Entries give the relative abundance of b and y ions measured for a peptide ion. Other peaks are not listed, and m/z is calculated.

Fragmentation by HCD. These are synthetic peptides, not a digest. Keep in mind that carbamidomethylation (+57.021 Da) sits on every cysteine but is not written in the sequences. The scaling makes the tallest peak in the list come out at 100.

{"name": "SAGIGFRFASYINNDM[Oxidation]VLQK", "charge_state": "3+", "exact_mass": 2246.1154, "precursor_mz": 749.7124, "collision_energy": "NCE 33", "masses": [147.113, 159.076, 216.098, 275.171, 329.182, 388.255, 487.324, 634.359, 689.373, 749.386, 836.441, 863.429, 907.478, 959.978, 977.472, 994.510, 1045.030, 1090.556, 1157.574, 1270.658], "heights": [37, 51, 73, 33, 14, 52, 21, 24, 6, 79, 19, 35, 23, 31, 84, 63, 17, 12, 100, 22], "ann": ["y1", "b2", "b3", "y2", "b4", "y3", "y4", "y5", "b7", "y6", "b8", "y7", "b9", "y16^2", "y8", "b10", "y18^2", "y9", "b11", "b12"]}

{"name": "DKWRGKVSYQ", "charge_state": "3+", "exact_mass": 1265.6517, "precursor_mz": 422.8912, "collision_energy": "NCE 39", "masses": [147.076, 244.129, 310.140, 386.217, 419.233, 435.751, 479.267, 512.272, 586.310, 643.331, 771.426, 870.494, 957.526], "heights": [100, 7, 7, 11, 5, 9, 12, 11, 5, 7, 18, 5, 4], "ann": ["y1", "b2", "y2", "b6^2", "y7^2", "b7^2", "b8^2", "y8^2", "b4", "b5", "b6", "b7", "b8"]}

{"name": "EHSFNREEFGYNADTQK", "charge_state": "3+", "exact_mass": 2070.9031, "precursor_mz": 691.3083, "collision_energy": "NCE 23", "masses": [267.109, 376.219, 588.757, 676.326, 786.358, 848.853, 859.892, 896.411, 903.408], "heights": [36, 14, 7, 14, 7, 14, 14, 14, 100], "ann": ["b2", "y3", "b9^2", "y6", "y13^2", "b14^2", "y14^2", "y8", "y15^2"]}

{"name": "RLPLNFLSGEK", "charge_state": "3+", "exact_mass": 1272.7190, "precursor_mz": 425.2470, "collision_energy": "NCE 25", "masses": [147.113, 184.126, 210.608, 240.668, 267.150, 270.192, 276.155, 297.690, 333.177, 340.684, 367.245, 371.224, 420.209, 480.329, 533.293, 594.372, 680.361, 741.441, 794.404], "heights": [9, 19, 2, 3, 3, 38, 3, 4, 12, 4, 5, 6, 100, 42, 44, 64, 28, 27, 12], "ann": ["y1", "b3^2", "y4^2", "b4^2", "y5^2", "b2", "y2", "b5^2", "y3", "y6^2", "b3", "b6^2", "y4", "b4", "y5", "b5", "y6", "b6", "y7"]}

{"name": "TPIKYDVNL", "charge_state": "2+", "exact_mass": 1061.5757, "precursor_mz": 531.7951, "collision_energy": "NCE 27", "masses": [132.102, 199.108, 246.145, 312.192, 345.213, 359.692, 409.226, 440.287, 460.240, 466.248, 481.271, 623.304, 718.377, 751.398, 817.445, 864.483, 931.488, 961.535], "heights": [41, 31, 52, 15, 3, 8, 10, 14, 1, 32, 63, 4, 33, 26, 100, 35, 55, 11], "ann": ["y1", "b2", "y2", "b3", "y3", "b6^2", "b7^2", "b4", "y4", "b8^2", "y8^2", "y5", "b6", "y6", "b7", "y7", "b8", "y8"]}

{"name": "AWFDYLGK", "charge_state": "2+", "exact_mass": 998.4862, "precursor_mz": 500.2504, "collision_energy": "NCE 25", "masses": [204.134, 258.124, 317.218, 405.192, 464.732, 480.282, 595.309, 742.377, 928.456], "heights": [5, 44, 2, 1, 10, 5, 12, 100, 4], "ann": ["y2", "b2", "y3", "b3", "y7^2", "y4", "y5", "y6", "y7"]}

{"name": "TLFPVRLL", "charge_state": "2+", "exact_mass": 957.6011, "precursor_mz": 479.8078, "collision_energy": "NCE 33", "masses": [215.139, 299.208, 362.207, 372.742, 401.287, 500.355, 597.408, 744.477, 857.561], "heights": [37, 33, 2, 6, 3, 10, 100, 64, 1], "ann": ["b2", "y5^2", "b3", "y6^2", "y3", "y4", "y5", "y6", "y7"]}

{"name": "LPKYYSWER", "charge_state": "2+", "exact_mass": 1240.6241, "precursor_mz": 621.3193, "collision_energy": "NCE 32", "masses": [175.119, 211.144, 304.162, 339.239, 490.241, 502.302, 516.251, 564.777, 577.273, 665.366, 740.336, 903.400, 1031.495, 1128.547], "heights": [12, 11, 2, 8, 4, 8, 28, 73, 17, 2, 49, 100, 45, 15], "ann": ["y1", "b2", "y2", "b3", "y3", "b4", "y7^2", "y8^2", "y4", "b5", "y5", "y6", "y7", "y8"]}

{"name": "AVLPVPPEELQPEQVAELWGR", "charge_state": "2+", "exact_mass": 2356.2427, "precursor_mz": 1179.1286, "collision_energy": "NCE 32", "masses": [171.113, 175.119, 232.140, 284.197, 381.250, 418.220, 480.318, 531.304, 660.346, 731.383, 830.452, 890.947, 939.473, 958.510, 1037.534, 1094.076, 1184.606, 1312.664, 1425.749, 1554.791, 1780.886, 1877.939], "heights": [7, 2, 3, 7, 10, 3, 2, 3, 1, 3, 2, 2, 100, 2, 2, 3, 19, 4, 3, 2, 3, 16], "ann": ["b2", "y1", "y2", "b3", "b4", "y3", "b5", "y4", "y5", "y6", "y7", "y15^2", "y16^2", "y8", "y18^2", "y19^2", "y10", "y11", "y12", "y13", "y15", "y16"]}

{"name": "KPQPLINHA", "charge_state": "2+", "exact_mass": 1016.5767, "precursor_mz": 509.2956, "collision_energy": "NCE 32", "masses": [226.155, 227.114, 332.692, 341.157, 354.214, 445.248, 454.241, 464.772, 564.350, 567.325, 664.378, 677.434, 791.477, 889.489], "heights": [21, 37, 2, 25, 26, 22, 10, 20, 6, 4, 100, 16, 68, 34], "ann": ["b2", "y2", "y6^2", "y3", "b3", "y8^2", "y4", "b8^2", "b5", "y5", "y6", "b6", "b7", "y8"]}